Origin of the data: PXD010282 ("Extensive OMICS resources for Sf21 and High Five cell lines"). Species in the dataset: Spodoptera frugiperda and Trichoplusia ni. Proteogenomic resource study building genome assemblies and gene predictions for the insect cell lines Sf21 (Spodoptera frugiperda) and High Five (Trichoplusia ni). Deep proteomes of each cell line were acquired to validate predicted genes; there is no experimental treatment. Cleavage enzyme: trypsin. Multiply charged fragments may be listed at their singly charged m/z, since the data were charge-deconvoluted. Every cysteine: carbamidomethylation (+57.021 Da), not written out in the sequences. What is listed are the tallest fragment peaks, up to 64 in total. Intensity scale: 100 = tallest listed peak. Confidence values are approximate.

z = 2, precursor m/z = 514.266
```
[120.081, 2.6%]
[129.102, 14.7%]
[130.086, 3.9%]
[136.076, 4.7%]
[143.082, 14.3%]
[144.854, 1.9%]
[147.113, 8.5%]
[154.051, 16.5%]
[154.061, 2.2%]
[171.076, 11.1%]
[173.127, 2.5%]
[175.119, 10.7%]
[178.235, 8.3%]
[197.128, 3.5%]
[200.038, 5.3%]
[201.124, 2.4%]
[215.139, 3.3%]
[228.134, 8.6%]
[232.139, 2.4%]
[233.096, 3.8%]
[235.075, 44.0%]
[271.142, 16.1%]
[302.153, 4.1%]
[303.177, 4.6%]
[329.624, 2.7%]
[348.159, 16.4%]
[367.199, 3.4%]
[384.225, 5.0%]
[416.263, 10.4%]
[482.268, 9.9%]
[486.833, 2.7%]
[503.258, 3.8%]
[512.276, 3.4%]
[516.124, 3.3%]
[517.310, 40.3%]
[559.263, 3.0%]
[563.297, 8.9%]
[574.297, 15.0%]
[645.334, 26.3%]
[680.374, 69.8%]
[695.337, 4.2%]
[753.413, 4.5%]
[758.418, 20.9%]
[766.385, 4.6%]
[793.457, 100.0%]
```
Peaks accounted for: y1 = 175.119, y2 = 232.139, y4 = 416.263, y5 = 517.310, y6 = 680.374, y7 = 793.457, b2 = 235.075, b3 = 348.159, b2-64 = 171.076, precursor-64(2+) = 482.268, imm(Y) = 136.076
Suggested sequence: SM(+15.99)LYTALGR
Confidence: almost certain, 98%
Other possibilities: -
Mods: oxidation on M2 | Formula: C44H74N12O14S | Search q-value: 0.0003 | Neutral mass: 1026.517 Da